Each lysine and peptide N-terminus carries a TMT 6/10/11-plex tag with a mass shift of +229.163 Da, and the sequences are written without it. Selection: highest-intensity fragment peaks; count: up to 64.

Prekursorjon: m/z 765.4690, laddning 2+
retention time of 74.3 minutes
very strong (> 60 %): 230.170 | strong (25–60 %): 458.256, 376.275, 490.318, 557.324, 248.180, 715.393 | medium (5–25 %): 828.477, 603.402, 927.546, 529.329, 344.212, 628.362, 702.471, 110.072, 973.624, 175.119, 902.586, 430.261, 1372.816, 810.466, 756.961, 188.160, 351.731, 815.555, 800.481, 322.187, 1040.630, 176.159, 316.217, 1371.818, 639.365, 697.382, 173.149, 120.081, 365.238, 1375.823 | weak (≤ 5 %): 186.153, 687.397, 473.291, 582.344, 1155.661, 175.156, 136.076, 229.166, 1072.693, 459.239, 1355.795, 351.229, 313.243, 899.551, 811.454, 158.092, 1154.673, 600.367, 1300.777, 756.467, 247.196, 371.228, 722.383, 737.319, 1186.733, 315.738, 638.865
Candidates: {"NNVASLVINK": 0.99}
Modified residues: only the fixed ones
Molecular formula: C62[13C]8H122N16[15N]2O19
Monoisotopic mass: 1528.9343 Da
Precursor mass error: -7.1 ppm
Intensity explained: 74%
Explained peaks:
376.275	y1
490.318	y2
603.402	y3
702.471	y4
815.555	y5
902.586	y6
973.624	y7
1072.693	y8
1186.733	y9
344.212	b1
458.256	b2
557.324	b3
628.362	b4
715.393	b5
828.477	b6
927.546	b7
1040.630	b8
1154.673	b9
473.291	y2-NH3
697.382	b5-H2O
810.466	b6-H2O
811.454	b6-NH3
316.217	a1
430.261	a2
529.329	a3
600.367	a4
687.397	a5
800.481	a6
899.551	a7
756.467	p-H2O++
756.961	p-NH3++
371.228	int VASL
230.170	intact tag

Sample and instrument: The specimen is from Equus caballus. The study asks which muscle proteins and pathways underlie susceptibility to recurrent exertional rhabdomyolysis in Thoroughbred racehorses. Gluteus medius biopsies from race-trained mares taken after exercise were compared between healthy controls and RER-susceptible horses (between episodes) by TMT-labelled quantitative proteomics; dantrolene-treated susceptible horses were studied by RNA-seq. The single deposited run is a merged TMT11 multiplex containing all samples. The sample: strain: Thoroughbred; material: gluteus medius muscle; mixed groups: 5 RER-susceptible and 5 control horses in one TMT11 multiplex. Digestion enzyme: trypsin. Measured on Q Exactive HF.